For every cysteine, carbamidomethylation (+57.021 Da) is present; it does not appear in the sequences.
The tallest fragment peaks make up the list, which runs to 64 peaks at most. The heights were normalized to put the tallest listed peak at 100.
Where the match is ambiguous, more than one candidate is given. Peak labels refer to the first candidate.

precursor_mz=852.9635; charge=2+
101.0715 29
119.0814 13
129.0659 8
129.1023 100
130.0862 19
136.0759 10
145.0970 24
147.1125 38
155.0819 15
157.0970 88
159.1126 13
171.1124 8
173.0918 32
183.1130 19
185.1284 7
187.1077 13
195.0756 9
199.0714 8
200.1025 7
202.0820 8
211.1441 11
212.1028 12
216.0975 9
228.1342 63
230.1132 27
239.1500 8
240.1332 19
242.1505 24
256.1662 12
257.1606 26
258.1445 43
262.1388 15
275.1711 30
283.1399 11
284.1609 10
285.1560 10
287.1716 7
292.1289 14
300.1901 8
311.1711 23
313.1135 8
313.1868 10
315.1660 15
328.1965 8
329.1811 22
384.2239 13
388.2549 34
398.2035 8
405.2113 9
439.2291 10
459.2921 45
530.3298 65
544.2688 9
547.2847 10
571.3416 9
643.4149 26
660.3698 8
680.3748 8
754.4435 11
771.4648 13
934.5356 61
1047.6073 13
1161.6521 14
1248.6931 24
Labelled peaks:
m/z 147.1125: y1 +K
m/z 275.1711: y2 +Q
m/z 388.2549: y3 +L
m/z 459.2921: y4 +A
m/z 530.3298: y5 +A
m/z 643.4149: y6 +I
m/z 771.4648: y7 +Q
m/z 934.5356: y8 +Y
m/z 1161.6521: y10 +NI
m/z 1248.6931: y11 +S
m/z 157.0970: b2 +GV
m/z 228.1342: b3 +A
m/z 329.1811: b4 +T
m/z 544.2688: b6 +QS
m/z 130.0862: y1-NH3
m/z 257.1606: y2-H2O
m/z 258.1445: y2-NH3
m/z 754.4435: y7-NH3
m/z 311.1711: b4-H2O
m/z 439.2291: b5-H2O
m/z 129.1023: a2
m/z 145.0970: internal AT-CO
m/z 155.0819: internal AT-H2O
m/z 171.1124: internal VA
m/z 173.0918: internal AT
m/z 185.1284: internal IA
m/z 202.0820: internal SN
m/z 212.1028: internal TQ-H2O
m/z 216.0975: internal QS
m/z 230.1132: internal TQ
m/z 242.1505: internal QI
m/z 256.1662: internal IAA
m/z 292.1289: internal YQ
m/z 313.1868: internal QIA
m/z 315.1660: internal SNI
m/z 384.2239: internal QIAA
m/z 405.2113: internal IYQ
m/z 101.0715: immonium Q
m/z 136.0759: immonium Y
Rank 1: GVATQSNIYQIAALQK - 0.99
Modified residues: none; Theoretical neutral mass: 1703.9206 Da; Explained intensity: 80%; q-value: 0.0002; Organism: Salmo salar

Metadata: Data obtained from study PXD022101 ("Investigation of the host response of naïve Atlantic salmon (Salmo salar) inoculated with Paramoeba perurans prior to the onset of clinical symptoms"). The sample was obtained from Salmo salar. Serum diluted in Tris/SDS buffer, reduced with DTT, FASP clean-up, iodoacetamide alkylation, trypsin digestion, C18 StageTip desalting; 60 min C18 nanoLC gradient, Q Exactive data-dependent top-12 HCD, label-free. Recorded for this sample: material: blood serum. Enzyme used for proteolysis: trypsin. Tandem mass spectra were obtained on Q Exactive by means of HCD fragmentation.